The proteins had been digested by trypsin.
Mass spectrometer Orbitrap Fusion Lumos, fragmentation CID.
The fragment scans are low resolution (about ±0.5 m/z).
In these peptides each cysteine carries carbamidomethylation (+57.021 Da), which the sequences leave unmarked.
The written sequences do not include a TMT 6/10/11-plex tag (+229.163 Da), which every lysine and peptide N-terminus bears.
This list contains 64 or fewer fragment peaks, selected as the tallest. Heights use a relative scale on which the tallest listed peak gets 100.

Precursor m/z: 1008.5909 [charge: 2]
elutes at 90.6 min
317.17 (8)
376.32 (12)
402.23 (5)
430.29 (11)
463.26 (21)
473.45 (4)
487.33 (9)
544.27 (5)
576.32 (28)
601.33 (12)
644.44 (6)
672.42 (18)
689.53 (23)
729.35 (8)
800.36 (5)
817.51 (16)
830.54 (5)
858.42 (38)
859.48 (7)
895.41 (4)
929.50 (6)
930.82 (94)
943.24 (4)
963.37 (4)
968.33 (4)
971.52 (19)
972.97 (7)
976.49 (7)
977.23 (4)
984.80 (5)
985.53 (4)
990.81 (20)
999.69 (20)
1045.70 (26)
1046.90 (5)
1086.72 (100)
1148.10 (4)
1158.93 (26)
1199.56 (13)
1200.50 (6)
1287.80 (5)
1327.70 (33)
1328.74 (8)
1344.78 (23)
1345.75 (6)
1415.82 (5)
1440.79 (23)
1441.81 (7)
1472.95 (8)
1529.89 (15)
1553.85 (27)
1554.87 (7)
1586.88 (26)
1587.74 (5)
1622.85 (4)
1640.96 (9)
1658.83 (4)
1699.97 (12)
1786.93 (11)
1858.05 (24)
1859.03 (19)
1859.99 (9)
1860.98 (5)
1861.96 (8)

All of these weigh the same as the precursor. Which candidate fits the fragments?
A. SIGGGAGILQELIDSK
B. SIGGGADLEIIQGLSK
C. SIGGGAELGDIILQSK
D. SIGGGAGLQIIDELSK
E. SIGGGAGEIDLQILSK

(E)

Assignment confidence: secure
Assignments:
m/z 317.17: b1
m/z 376.32: y1
m/z 402.23: a2
m/z 430.29: b2
m/z 463.26: y2
m/z 487.33: b3
m/z 544.27: b4
m/z 576.32: y3
m/z 601.33: b5
m/z 672.42: b6
m/z 689.53: y4
m/z 729.35: b7
m/z 817.51: y5
m/z 830.54: a8
m/z 858.42: b8
m/z 859.48: b8 iso1
m/z 930.82: y6
m/z 971.52: b9
m/z 999.69: prec-H2O²⁺
m/z 1045.70: y7
m/z 1046.90: y7 iso1
m/z 1086.72: b10
m/z 1199.56: b11
m/z 1200.50: b11 iso1
m/z 1287.80: y9
m/z 1327.70: b12
m/z 1328.74: b12 iso1
m/z 1344.78: y10
m/z 1345.75: y10 iso1
m/z 1415.82: y11
m/z 1440.79: b13
m/z 1441.81: b13 iso1
m/z 1472.95: y12
m/z 1529.89: y13
m/z 1553.85: b14
m/z 1554.87: b14 iso1
m/z 1586.88: y14
m/z 1587.74: y14 iso1
m/z 1622.85: b15-H2O
m/z 1640.96: b15
m/z 1699.97: y15